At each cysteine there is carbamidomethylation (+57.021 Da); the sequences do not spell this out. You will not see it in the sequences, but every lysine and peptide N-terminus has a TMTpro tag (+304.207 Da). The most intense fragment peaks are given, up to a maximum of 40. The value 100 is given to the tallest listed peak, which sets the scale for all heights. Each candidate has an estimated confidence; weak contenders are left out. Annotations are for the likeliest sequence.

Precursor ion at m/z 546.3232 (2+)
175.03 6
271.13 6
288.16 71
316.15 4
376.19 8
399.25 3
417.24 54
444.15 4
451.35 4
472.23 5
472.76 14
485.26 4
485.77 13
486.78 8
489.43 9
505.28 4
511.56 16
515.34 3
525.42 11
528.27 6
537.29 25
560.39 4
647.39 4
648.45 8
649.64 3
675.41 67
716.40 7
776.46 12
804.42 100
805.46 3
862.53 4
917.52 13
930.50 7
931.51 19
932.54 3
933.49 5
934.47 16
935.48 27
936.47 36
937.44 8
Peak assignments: 175.03 -> y1 +R | 288.16 -> y2 +L | 417.24 -> y3 +E | 716.40 -> y6 +LAD | 376.19 -> b1 +A | 489.43 -> b2 +L | 560.39 -> b3 +A | 675.41 -> b4 +D | 804.42 -> b5 +E | 917.52 -> b6 +L | 271.13 -> y2-NH3 | 399.25 -> y3-H2O | 647.39 -> a4 | 776.46 -> a5 | 537.29 -> prec-H2O++ | 805.46 -> b5 M+1
Best match: ALADELR (very likely, 95%)
Theoretical neutral mass: 1090.6307 Da
Matched intensity: 63%
Bonds covered: 6 of 6
Order not shown by the fragments: none

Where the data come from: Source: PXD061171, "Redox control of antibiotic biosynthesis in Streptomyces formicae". The sample is from Streptomyces formicae. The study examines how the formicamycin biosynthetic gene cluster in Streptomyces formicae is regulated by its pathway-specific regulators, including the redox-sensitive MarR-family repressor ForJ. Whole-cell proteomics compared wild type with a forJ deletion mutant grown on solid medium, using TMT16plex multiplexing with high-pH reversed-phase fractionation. Experimental condition: material: whole-cell biomass; medium: SFM agar; time: 5 days growth. Proteins were subjected to digestion with trypsin. Setup: Orbitrap Eclipse, CID. Expect fragment mass errors of up to 0.5 m/z.